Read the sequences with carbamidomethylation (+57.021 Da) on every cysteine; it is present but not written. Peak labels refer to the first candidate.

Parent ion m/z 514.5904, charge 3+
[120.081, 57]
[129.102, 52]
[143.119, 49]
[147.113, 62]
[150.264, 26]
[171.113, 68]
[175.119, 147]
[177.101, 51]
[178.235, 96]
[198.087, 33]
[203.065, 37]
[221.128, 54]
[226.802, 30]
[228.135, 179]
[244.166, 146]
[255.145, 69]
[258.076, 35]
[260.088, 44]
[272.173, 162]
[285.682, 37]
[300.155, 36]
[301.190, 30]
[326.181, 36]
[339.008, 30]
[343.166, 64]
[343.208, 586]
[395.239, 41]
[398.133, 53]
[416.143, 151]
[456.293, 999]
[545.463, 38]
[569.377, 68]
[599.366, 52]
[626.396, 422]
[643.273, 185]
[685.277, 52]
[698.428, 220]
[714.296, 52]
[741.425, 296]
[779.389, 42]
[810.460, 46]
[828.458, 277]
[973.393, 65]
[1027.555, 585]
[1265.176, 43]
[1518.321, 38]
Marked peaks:
175.119,y1
272.173,y2
343.208,y3
456.293,y4
569.377,y5
626.396,y6
741.425,y7
828.458,y8
1027.555,y11
228.135,b2
343.166,b3
643.273,b7
714.296,b8
973.393,b11
255.145,y2-NH3
326.181,y3-NH3
143.119,internal GL-CO
171.113,internal GL
203.065,internal SD
260.088,internal SDG
416.143,internal QDGD
Best candidate: VQDGDGAASDGLIAPR
Conf.: 99%
Chemical formula: C63H104N20O25
Precursor error: +0.8 ppm
Share of listed intensity explained: 76%
Bond coverage: 12 of 15
Protein: Actin-associated protein FAM107A (LOC113502409, A0A7E5WGF1)
Location: 2-17
Taxon: Trichoplusia ni

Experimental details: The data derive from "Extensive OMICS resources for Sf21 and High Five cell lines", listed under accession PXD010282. Species in the dataset: Spodoptera frugiperda and Trichoplusia ni. The sample: strain: High Five; material: cells; extract: tryptic peptides, high pH reversed-phase prefractionated; method: MaxQuant Andromeda peak list, HCD FTMS. Digested with trypsin. Note that fragments of known charge are reported as if singly charged.